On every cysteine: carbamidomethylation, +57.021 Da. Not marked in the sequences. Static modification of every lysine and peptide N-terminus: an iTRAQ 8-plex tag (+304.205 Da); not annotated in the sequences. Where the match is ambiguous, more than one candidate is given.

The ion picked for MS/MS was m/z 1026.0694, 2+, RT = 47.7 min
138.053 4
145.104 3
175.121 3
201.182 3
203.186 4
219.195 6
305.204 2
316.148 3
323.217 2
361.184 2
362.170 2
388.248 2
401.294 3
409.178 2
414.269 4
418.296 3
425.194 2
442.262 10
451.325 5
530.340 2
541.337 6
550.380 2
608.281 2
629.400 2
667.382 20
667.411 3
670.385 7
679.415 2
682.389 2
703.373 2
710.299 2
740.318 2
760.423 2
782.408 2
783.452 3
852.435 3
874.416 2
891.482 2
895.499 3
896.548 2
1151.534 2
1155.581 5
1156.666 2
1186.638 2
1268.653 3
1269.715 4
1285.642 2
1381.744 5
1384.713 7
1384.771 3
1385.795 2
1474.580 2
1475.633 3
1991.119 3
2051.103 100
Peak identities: [(175.121, "y1"), (401.294, "y3"), (530.340, "y4"), (667.382, "y5"), (782.408, "y6"), (895.499, "y7"), (1155.581, "y9"), (1268.653, "y10"), (1381.744, "y11"), (541.337, "b2"), (670.385, "b3"), (783.452, "b4"), (896.548, "b5"), (1269.715, "b8"), (1384.771, "b9"), (414.269, "a1")]
Likeliest peptide: HVEIIEMIDHELIR, very high
Monoisotopic mass: 2050.1188 Da | Precursor error: +2.7 ppm | Explained intensity: 27% | Backbone bonds with an ion: 10 of 13 | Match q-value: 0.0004 | Neutral mass: 2050.124 Da | Residues whose order the peaks leave open: H1-V2, E6-M7

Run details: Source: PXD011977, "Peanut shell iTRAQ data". Sample organism: Arachis hypogaea. The sample: run type: fraction series; material: shell; extract: high-pH reversed-phase peptide fraction; itraq channels: mixed treatment conditions. Protease for the digest: trypsin. Spectrometer: TripleTOF 5600.